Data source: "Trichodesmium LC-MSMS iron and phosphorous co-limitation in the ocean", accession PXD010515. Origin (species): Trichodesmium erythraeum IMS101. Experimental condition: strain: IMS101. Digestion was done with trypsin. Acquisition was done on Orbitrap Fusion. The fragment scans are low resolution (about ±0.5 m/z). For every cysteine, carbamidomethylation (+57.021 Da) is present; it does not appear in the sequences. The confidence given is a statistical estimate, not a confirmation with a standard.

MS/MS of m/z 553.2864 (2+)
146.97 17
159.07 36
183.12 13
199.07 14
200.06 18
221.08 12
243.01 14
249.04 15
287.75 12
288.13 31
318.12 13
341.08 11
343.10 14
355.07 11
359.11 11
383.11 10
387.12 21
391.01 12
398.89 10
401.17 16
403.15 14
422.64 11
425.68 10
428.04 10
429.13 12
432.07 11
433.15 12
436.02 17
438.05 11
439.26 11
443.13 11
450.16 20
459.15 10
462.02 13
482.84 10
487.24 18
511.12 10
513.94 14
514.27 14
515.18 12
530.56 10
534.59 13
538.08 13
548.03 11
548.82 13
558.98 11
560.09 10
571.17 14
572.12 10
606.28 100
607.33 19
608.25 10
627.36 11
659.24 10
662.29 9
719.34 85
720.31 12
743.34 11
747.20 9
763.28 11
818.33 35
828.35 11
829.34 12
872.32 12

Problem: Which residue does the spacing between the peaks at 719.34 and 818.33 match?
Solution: Here the gap is 98.99, a match for valine (V) with its residue mass of 99.07.

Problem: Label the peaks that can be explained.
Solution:
b2: 159.07
b3: 288.13
a4: 359.11
b4: 387.12
y3: 436.02
y5: 606.28
y5 13C: 607.33
y6: 719.34
y6 13C: 720.31
y7: 818.33

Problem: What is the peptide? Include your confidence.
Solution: TGEVIGLTCR
Confidence: 99%

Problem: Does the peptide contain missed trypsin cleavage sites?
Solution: Missed cleavages: none.

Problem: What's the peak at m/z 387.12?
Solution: The m/z 387.12 peak is b4, meaning the first 4 residues (TGEV), charge 1+.